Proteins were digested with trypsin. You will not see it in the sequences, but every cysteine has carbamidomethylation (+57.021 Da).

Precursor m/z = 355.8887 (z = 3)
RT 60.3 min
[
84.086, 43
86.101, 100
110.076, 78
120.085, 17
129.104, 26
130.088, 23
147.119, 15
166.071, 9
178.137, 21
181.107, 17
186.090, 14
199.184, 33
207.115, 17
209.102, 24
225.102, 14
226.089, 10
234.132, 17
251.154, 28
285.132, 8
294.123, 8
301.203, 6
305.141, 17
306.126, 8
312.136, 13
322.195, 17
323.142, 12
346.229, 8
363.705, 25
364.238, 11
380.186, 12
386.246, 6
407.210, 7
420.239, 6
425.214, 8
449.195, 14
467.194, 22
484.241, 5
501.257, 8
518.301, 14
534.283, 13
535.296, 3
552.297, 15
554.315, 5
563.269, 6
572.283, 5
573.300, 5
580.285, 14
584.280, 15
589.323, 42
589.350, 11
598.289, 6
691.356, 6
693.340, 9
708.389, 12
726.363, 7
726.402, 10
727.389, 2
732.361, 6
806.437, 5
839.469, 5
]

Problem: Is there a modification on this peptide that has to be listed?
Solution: No, none to report.

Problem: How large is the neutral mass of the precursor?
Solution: From (m/z − 1.00728) × 3 we get 1064.644 Da.

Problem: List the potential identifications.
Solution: LLLHANGSLK (95%)

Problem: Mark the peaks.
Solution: y5 (518.301); y6 (589.323); y7 (726.402); y7^2 (363.705); y8 (839.469); y8^2 (420.239); b8 (806.437); y1-NH3 (130.088); y4-H2O (386.246); y5-NH3 (501.257); y7-H2O (708.389); a2 (199.184); int. HAN (323.142)

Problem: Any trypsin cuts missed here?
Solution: No missed cleavages.

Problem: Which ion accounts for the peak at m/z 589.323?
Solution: You are looking at y6 at m/z 589.323, which corresponds to the last 6 residues (ANGSLK), charge 1+.

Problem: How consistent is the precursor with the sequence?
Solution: The expected m/z is 355.8854, making the error +9.4 ppm.